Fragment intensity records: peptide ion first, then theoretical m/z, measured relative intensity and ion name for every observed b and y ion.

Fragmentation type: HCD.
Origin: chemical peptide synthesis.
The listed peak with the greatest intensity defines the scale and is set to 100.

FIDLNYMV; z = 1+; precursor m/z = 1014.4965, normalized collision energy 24
249.127	10	y2
376.187	24	b3
489.271	14	b4
603.314	43	b5
766.377	100	b6
897.417	47	b7

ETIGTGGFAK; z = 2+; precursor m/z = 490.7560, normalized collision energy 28
147.113	17	y1
218.150	5	y2
231.098	13	b2
240.134	1	y5 2+
365.218	4	y3
375.711	2	y8 2+
422.240	6	y4
479.261	32	y5
580.309	20	y6
637.330	100	y7
750.414	34	y8
851.462	17	y9

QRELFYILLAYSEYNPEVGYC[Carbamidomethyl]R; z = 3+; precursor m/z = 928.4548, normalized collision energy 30
175.119	13	y1
335.150	12	y2
419.216	10	b6 2+
440.703	15	y7 2+
475.758	22	b7 2+
498.213	7	y3
532.300	44	b8 2+
555.234	48	y4
588.842	19	b9 2+
624.361	17	b10 2+
654.303	23	y5
674.362	10	b5
837.425	21	b6
880.398	100	y7
950.509	44	b7
994.441	35	y8
1063.594	42	b8
1157.504	38	y9
1176.678	21	b9
1247.715	28	b10
1286.547	20	y10
1373.579	31	y11
1410.778	11	b11
1536.642	16	y12
1607.679	8	y13

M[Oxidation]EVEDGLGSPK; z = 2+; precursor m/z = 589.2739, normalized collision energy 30
147.113	18	y1
244.166	46	y2
277.085	62	b2
331.198	11	y3
376.154	54	b3
388.219	15	y4
451.235	4	y9 2+
501.303	5	y5
505.196	6	b4
558.325	25	y6
673.352	34	y7
802.394	100	y8
901.463	79	y9
1030.505	15	y10

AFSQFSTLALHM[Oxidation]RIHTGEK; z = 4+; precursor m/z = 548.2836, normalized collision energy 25
147.113	3	y1
219.113	26	b2
306.145	4	b3
434.225	1	y4
474.594	2	y12 3+
494.256	3	y8 2+
508.277	4	y13 3+
537.287	14	y14 3+
562.785	6	y9 2+
586.303	34	b15 3+
586.310	34	y15 3+
619.327	8	y10 2+
628.996	10	y16 3+
654.846	13	y11 2+
658.007	100	y17 3+
707.030	7	y18 3+
711.388	11	y12 2+
761.912	15	y13 2+
805.428	31	y14 2+
878.951	73	b15 2+
878.962	73	y15 2+

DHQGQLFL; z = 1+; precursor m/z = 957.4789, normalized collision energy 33
253.093	100	b2
279.170	2	y2
381.152	52	b3
438.173	20	b4
566.232	41	b5
679.316	17	b6
826.384	4	b7

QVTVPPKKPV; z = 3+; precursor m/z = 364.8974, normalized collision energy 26
118.086	3	y1
215.139	7	y2
228.134	2	b2
284.694	4	y5 2+
333.221	100	y6 2+
343.234	6	y3
382.755	3	y7 2+
433.279	5	y8 2+
471.329	3	y4
482.813	2	y9 2+
488.303	3	b9 2+
568.382	23	y5
665.434	37	y6

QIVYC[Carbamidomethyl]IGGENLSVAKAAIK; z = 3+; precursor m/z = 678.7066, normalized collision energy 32
147.113	93	y1
242.150	73	b2
260.197	35	y2
341.218	12	b3
402.271	19	y4
507.819	18	y10 2+
530.366	16	y5
600.851	10	y12 2+
601.403	29	y6
629.362	100	y13 2+
685.904	68	y14 2+
700.472	15	y7
765.919	81	y15 2+
787.504	88	y8
834.418	16	b7
847.451	66	y16 2+
896.985	62	y17 2+
1014.631	13	y10
1200.695	15	y12
1257.716	57	y13

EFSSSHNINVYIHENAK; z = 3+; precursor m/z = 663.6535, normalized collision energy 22
147.113	6	y1
218.150	2	y2
277.118	21	b2
299.651	12	y5 2+
332.193	5	y3
356.193	15	y6 2+
364.150	4	b3
395.162	1	b7 2+
437.725	25	y7 2+
451.704	2	b8 2+
461.235	11	y4
487.259	10	y8 2+
508.725	17	b9 2+
538.214	1	b5
544.280	13	y9 2+
558.259	25	b10 2+
598.294	49	y5
600.822	3	y10 2+
639.791	14	b11 2+
675.273	3	b6
696.333	4	b12 2+
711.378	37	y6
726.373	18	y12 2+
764.863	7	b13 2+
769.889	12	y13 2+
789.316	2	b7
813.405	19	y14 2+
829.384	2	b14 2+
856.921	100	y15 2+
874.442	35	y7
886.405	1	b15 2+
902.400	5	b8
921.924	8	b16 2+
930.455	4	y16 2+
973.510	6	y8
1016.443	8	b9
1087.553	5	y9
1115.512	14	b10
1278.575	5	b11
1391.659	2	b12

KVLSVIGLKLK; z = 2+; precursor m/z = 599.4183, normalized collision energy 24
147.113	15	y1
228.171	19	b2
260.197	19	y2
341.255	14	b3
388.292	9	y3
428.287	4	b4
485.837	12	y9 2+
526.366	16	b10 2+
527.355	16	b5
535.371	27	y10 2+
558.397	25	y5
640.439	13	b6
671.481	36	y6
697.461	4	b7
770.550	16	y7
810.545	12	b8
857.582	43	y8
938.640	13	b9
970.666	100	y9
1051.724	15	b10
1069.734	43	y10

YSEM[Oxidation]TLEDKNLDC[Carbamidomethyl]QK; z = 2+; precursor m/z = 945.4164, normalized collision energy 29
147.113	25	y1
251.103	14	b2
380.145	20	b3
435.202	100	y3
527.181	18	b4
550.229	46	y4
663.313	15	y5
755.847	22	y12 2+
777.356	40	y6
820.369	22	y13 2+
863.885	15	y14 2+
905.451	80	y7
1020.478	55	y8
1149.521	68	y9
1262.604	33	y10
1363.652	34	y11
1455.631	27	b12
1743.720	14	b14

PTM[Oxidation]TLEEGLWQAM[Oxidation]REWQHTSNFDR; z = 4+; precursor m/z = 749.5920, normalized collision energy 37
175.119	100	y1
199.108	33	b2
290.146	8	y2
346.143	14	b3
438.702	16	y7 2+
447.191	21	b4
551.257	17	y4
560.275	8	b5
638.289	48	y5
689.317	13	b6
738.342	10	y11 2+
739.337	68	y6
818.360	13	b7
847.379	18	y13 2+
875.382	11	b8
876.396	38	y7
903.413	10	b15 2+
911.408	17	y14 2+
988.466	10	b9
1004.448	27	y15 2+
1004.454	27	y8
1089.500	13	y17 2+

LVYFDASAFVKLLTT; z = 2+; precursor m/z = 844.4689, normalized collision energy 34
120.066	12	y1
213.160	100	b2
221.113	26	y2
334.197	2	y3
376.223	21	b3
411.260	1	y7 2+
447.281	1	y4
523.292	1	b4
575.376	17	y5
638.318	1	b5
674.445	4	y6
709.356	1	b6
796.388	1	b7
821.513	2	y7
867.425	2	b8
892.550	1	y8
1014.493	2	b9
1050.619	1	y10
1113.562	1	b10
1165.646	3	y11
1241.656	1	b11
1312.715	2	y12
1354.741	3	b12
1467.825	1	b13
1475.778	1	y13